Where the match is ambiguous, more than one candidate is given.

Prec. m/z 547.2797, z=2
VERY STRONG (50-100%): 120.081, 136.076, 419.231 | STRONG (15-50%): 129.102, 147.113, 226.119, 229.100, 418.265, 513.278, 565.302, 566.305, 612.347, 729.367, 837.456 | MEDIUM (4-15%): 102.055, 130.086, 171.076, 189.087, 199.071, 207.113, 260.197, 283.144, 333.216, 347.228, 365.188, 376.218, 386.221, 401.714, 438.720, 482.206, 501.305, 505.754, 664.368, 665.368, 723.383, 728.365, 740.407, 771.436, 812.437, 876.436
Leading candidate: C[Pyro-carbamidomethyl]IPQVHGATK
Probability: 0.75
Not ruled out: -
Labelled peaks:
| m/z | ion |
|---|---|
| 419.23 | y8^2 |
| 147.11 | y1 |
| 229.10 | a2 |
| 837.46 | y8 |
| 129.10 | y1-18 |
| 612.35 | y6 |
| 513.28 | y5 |
| 376.22 | y4 |
| 130.09 | y1-17 |
| 740.41 | y7 |
| 482.21 | b4 |
| 723.38 | y7-17 |

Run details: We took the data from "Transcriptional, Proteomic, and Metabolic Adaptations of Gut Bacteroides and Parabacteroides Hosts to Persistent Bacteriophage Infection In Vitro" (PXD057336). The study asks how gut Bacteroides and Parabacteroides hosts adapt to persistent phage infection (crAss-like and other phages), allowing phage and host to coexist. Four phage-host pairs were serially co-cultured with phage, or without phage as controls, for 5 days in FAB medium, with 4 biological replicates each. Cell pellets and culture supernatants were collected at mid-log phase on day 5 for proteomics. Cleaved with trypsin. Note that the data were acquired on Orbitrap Exploris 480 with HCD fragmentation.